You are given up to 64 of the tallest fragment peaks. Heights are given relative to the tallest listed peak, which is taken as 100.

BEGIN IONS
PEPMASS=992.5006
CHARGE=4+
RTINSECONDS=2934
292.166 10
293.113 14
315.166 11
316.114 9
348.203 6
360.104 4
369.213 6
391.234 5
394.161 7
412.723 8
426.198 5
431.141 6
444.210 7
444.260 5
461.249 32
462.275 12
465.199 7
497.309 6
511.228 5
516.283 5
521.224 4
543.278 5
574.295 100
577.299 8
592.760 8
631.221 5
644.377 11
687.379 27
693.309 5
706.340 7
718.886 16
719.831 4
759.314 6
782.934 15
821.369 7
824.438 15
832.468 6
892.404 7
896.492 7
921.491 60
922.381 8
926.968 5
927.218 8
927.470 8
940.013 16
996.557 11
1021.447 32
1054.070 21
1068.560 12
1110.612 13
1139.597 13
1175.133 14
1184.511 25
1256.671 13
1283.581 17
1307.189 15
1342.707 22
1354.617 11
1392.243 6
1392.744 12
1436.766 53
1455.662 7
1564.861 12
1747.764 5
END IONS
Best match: VYKADEDAEYVATYEIDLSQVKPTVAFPHLPSNTR
P(correct): 0.99
Runners-up: n/a
Elemental formula: C179H272N44O58
Share of listed intensity explained: 94%
Bond coverage: 27 of 34
Species: Acetivibrio thermocellus
Fragment assignments: y5 at 574.295, y8 at 921.491, y13 at 1436.766, y8^2 at 461.249, b9 at 1021.447, y6 at 687.379, b10 at 1184.511, y24^2 at 1342.707, y19^2 at 1054.070, b11 at 1283.581, y13^2 at 718.886, y17^2 at 940.013, y14^2 at 782.934, y23^2 at 1307.189, y7 at 824.438, y21^2 at 1175.133, internal EY at 293.113, y10 at 1139.597, y20^2 at 1110.612, y22^2 at 1256.671, y9 at 1068.560, b4 at 462.275, y14 at 1564.861, y25^2 M+1 at 1392.744, b12 at 1354.617, y18^2 at 996.557, internal KAD at 315.166, internal YK at 292.166, internal ADE at 316.114, y7^2 at 412.723, b5 at 577.299, y33^4 M+2 at 927.470, b10^2 at 592.760, y33^4 M+1 at 927.218, b7 at 821.369, internal TYE at 394.161, y16^2 at 896.492, b6 at 706.340, internal KADE at 444.210, b8 at 892.404, internal ATYE at 465.199, b13 at 1455.662, y15^2 at 832.468, internal PTVA at 369.213, y25^2 at 1392.243, internal PHL at 348.203, internal ADED at 431.141, internal PTVAF at 516.283, b3 at 391.234, b4-H2O at 444.260, y33^4 at 926.968, b15 at 1747.764, b9^2 at 511.228, internal YEID at 521.224, internal DED at 360.104

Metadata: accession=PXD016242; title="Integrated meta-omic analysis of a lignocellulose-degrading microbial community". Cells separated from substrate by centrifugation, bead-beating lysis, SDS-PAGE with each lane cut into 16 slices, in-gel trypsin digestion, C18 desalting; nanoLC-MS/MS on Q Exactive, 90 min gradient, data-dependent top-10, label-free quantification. Proteins were digested with trypsin. Spectra from Q Exactive, fragmentation method HCD.